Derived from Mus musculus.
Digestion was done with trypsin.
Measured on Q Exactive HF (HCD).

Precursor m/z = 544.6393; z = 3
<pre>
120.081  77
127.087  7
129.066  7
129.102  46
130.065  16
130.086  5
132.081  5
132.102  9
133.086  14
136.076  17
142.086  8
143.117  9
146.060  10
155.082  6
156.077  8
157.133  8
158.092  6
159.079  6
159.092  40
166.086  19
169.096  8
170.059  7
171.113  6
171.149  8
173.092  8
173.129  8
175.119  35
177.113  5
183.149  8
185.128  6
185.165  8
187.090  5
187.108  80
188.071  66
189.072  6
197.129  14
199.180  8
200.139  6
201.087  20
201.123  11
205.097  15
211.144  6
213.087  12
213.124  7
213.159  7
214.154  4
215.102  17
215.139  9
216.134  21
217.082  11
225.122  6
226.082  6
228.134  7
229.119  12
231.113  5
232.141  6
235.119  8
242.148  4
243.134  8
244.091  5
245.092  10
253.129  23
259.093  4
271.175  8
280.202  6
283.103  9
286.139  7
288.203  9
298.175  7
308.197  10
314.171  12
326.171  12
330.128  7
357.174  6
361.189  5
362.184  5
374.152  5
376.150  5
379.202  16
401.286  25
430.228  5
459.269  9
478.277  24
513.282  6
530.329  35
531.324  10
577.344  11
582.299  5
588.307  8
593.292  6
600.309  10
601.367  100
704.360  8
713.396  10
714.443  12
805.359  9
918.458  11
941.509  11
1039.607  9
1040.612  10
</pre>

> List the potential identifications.
#1 DVSKYPDLIAELLR (confidence 0.99)

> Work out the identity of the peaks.
601.367 [y5] | 187.108 [a2] | 175.119 [y1] | 530.329 [y4] | 401.286 [y3] | 215.102 [b2] | 136.076 [imm Y] | 326.171 [internal PDL] | 714.443 [y6] | 314.171 [internal IAE] | 918.458 [b8] | 1040.612 [y9 13C] | 1039.607 [y9] | 288.203 [y2] | 271.175 [y2-NH3] | 593.292 [b5] | 158.092 [y1-NH3] | 376.150 [internal YPD] | 430.228 [b4]

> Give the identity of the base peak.
Peak m/z 601.367 -> y5: the last 5 residues (AELLR), charge 1+.

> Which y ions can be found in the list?
y1, y2, y3, y4, y5, y6 and y9.

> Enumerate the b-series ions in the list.
b2, b4, b5 and b8.